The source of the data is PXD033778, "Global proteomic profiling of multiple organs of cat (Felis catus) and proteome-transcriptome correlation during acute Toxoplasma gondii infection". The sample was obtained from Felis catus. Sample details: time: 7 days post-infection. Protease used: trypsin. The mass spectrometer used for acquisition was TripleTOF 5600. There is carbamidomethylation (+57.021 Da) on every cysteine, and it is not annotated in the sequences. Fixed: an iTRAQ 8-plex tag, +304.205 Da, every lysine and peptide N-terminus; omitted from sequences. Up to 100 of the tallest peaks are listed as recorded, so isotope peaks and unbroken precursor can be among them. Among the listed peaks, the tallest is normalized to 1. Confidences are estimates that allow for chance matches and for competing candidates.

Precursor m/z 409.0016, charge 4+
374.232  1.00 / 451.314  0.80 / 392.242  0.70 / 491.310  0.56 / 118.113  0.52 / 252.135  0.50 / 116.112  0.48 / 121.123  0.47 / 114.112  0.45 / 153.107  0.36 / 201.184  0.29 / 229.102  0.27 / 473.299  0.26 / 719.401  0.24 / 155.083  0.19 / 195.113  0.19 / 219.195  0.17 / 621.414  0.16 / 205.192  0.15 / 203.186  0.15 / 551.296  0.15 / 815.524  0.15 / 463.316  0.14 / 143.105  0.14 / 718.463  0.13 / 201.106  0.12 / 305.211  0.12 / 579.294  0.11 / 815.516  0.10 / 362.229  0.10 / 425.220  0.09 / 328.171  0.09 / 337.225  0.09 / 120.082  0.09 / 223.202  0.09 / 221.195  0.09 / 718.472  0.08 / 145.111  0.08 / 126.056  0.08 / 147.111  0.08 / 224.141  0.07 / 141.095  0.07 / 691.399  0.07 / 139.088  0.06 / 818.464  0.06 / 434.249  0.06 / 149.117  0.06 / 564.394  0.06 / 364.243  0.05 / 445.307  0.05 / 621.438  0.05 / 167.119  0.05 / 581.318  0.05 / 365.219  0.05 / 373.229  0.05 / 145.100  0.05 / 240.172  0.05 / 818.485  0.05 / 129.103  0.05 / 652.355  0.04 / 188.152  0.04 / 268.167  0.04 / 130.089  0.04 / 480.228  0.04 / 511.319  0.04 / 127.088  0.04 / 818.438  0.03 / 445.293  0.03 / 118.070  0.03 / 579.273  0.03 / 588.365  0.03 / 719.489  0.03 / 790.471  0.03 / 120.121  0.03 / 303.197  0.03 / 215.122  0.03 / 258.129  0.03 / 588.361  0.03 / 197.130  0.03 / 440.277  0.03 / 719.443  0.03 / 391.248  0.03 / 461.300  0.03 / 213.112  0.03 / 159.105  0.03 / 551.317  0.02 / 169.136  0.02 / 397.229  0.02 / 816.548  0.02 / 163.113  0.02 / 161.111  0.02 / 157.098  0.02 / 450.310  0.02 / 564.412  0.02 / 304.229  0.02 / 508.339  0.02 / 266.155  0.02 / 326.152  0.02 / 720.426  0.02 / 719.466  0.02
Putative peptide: SVPMVPPGIK (99%)
Formula: C61[13C]14H129N17[15N]2O18S
Bond coverage: 9 of 9
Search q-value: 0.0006
Fragment ions:
tag reporter 114.11
tag reporter 116.11
tag reporter 118.11
tag reporter 120.12
tag reporter 121.12
intact tag 305.21
a1 364.24
int. PPGI 365.22
b1 392.24
int. PMVP 425.22
y1 451.31
a2 463.32
b2-H2O 473.30
b2 491.31
y2 564.39
int. PMVPPG 579.29
b3 588.37
y3 621.41
y4 718.47
b4 719.40
a5 790.47
y5 815.52
b5 818.46